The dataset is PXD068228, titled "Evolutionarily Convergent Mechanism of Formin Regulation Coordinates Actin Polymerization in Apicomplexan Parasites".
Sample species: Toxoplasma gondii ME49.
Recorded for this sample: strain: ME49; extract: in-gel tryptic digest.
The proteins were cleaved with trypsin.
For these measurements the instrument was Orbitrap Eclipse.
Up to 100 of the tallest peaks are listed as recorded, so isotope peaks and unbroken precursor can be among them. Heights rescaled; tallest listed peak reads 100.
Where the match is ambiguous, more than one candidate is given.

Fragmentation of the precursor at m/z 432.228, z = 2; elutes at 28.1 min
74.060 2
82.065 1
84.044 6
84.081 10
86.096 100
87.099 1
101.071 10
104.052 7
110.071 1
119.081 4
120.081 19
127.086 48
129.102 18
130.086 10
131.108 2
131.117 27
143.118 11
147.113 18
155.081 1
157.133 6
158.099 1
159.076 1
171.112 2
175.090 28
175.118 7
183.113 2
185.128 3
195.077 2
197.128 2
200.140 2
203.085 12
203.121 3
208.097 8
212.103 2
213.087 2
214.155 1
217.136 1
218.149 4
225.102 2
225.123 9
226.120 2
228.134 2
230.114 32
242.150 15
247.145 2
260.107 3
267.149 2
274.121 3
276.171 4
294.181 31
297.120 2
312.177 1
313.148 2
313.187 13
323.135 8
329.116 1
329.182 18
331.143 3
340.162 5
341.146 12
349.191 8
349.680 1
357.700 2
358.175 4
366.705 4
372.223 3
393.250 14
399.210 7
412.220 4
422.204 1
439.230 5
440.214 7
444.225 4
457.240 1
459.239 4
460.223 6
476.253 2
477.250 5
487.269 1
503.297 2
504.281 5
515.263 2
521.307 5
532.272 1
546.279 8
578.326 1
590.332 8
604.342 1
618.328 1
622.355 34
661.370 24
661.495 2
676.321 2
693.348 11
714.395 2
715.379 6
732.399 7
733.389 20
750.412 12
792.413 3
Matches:
- AMAIQMAK | confident
Calculated monoisotopic mass: 862.4405 Da
Intensity explained: 39%
Organism: Toxoplasma gondii
Measured neutral mass: 862.441 Da
Explained peaks:
84.044,imm. Q-NH3
84.081,imm. K-NH3
86.096,imm. L/I
87.099,imm. L/I 13C
101.071,imm. Q
104.052,imm. M
129.102,y1-H2O
130.086,y1-NH3
147.113,y1
175.090,a2
200.140,y2-H2O
203.085,b2
218.149,y2
274.121,b3
313.187,int(AIQ)
331.143,int(QMA)
349.191,y3
444.225,int(MAIQ)
459.239,y4-H2O
460.223,y4-NH3
477.250,y4
487.269,a5
515.263,b5
590.332,y5
661.370,y6
792.413,y7